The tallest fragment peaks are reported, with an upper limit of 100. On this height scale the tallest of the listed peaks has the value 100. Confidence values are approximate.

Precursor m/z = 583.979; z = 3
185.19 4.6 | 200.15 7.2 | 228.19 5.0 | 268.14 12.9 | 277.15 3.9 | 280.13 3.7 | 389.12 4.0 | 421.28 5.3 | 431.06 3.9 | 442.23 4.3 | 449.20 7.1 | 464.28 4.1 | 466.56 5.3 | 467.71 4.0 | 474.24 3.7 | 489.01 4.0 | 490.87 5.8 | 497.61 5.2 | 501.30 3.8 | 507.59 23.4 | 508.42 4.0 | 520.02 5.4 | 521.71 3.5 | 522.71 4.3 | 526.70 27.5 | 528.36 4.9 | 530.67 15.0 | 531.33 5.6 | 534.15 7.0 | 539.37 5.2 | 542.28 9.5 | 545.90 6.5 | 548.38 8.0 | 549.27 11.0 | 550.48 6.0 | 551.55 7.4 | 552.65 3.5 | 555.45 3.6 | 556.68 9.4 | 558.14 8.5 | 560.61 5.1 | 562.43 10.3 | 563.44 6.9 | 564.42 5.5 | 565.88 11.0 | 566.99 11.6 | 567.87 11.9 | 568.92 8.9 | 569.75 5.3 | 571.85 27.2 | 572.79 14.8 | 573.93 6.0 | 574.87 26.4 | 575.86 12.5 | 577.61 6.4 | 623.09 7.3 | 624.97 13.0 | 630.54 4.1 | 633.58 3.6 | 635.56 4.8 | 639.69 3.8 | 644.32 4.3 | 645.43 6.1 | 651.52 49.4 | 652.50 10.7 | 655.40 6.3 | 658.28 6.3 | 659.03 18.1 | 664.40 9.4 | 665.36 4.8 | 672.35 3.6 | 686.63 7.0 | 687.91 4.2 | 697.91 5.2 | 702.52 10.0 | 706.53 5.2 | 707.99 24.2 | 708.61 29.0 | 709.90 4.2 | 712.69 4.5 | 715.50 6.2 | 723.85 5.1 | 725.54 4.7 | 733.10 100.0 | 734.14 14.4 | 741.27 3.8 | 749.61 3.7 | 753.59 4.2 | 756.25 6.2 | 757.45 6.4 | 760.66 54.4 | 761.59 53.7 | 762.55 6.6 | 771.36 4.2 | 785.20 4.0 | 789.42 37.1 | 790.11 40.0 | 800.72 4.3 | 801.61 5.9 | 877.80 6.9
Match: ATIYFSSPLM(+15.99)PHNKK (0.99)
PTMs: oxidation on M10 | Chemical formula: C80H124N20O22S | Intensity explained: 19% | Bonds covered: 3 of 14 | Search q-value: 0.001 | Neutral mass: 1748.915 Da
What each peak is:
651.52: y11++
733.10: y12++
789.42: y13++
449.20: b4
268.14: b3-H2O

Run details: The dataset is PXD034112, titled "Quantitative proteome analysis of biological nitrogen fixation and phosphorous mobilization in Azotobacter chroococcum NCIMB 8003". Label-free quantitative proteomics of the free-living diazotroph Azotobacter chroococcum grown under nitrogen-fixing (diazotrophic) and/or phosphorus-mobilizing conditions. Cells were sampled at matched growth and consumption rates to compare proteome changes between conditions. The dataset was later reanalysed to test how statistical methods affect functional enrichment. Recorded for this sample: organism: Azotobacter chroococcum; strain: NCIMB 8003; material: cells. Cleavage enzyme: trypsin. Spectra from Orbitrap Fusion, fragmentation method CID. Low-resolution MS/MS; allow 0.5 m/z on fragment masses.